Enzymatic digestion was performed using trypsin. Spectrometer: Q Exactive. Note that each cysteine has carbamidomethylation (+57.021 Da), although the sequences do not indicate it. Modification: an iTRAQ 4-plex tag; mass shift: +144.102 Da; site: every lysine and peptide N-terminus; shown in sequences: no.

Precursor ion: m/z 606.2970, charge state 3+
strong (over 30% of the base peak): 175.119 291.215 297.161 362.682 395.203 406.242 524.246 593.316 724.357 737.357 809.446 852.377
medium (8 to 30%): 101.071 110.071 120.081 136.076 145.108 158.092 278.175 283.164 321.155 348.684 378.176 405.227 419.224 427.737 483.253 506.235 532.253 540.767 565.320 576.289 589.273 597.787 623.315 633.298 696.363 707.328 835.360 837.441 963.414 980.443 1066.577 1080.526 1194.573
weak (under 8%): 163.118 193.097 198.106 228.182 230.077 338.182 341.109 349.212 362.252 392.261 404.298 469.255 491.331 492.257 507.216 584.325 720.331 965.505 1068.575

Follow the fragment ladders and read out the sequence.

For the precursor at m/z 606.2970 in charge state 3+, the neutral mass is 1815.869 Da.

y ions in order from the C-terminus, measured from water plus a proton (19.018):
y1 175.119: +156.101 = R
y2 338.182: +163.063 = Y
y3 395.203: +57.021 = G
y4 524.246: +129.043 = E
y5 623.315: +99.069 = V
y6 737.357: +114.042 = N
y7 852.377: +115.020 = D
y8 980.443: +128.066 = Q
Gap between the last y ion and the whole peptide (MH+): 836.43 = an unassigned stretch

b series (read from the N-terminus; start 1.007, a proton):
b? 593.316: +592.309 = an unassigned stretch
b? 724.357: +131.041 = M
b? 837.441: +113.084 = L/I
b? 965.505: +128.064 = Q
b? 1080.526: +115.021 = D
b? 1194.573: +114.047 = N

Sequence with mass gaps: [592.309 Da]MLQDNVEGYR. Each L may be isoleucine.

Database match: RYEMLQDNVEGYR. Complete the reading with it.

- [iTRAQ4plex]-RYE: calculated 592.309, observed 592.309
Calculated mass 1815.870 Da; observed 1815.869 Da.

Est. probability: 99%
Labelled peaks: {"297.161": "b3^2", "724.357": "b4", "524.246": "y4", "395.203": "y3", "175.119": "y1", "593.316": "b3", "362.682": "b4^2", "737.357": "y6", "852.377": "y7", "809.446": "a5", "540.767": "b7^2", "837.441": "b5", "136.076": "Y immonium", "145.108": "whole tag", "623.315": "y5", "696.363": "a4", "1080.526": "b7", "576.289": "b3-NH3", "963.414": "y8-NH3", "980.443": "y8", "483.253": "b6^2", "419.224": "b5^2", "506.235": "y4-H2O", "158.092": "y1-NH3", "707.328": "b4-NH3", "532.253": "b7-NH3^2", "101.071": "Q immonium", "565.320": "a3", "589.273": "b8-NH3^2", "378.176": "y3-NH3", "321.155": "y2-NH3", "835.360": "y7-NH3", "597.787": "b8^2", "1194.573": "b8", "338.182": "y2", "198.106": "y3^2", "230.077": "internal DN", "720.331": "y6-NH3", "507.216": "y4-NH3", "965.505": "b6"}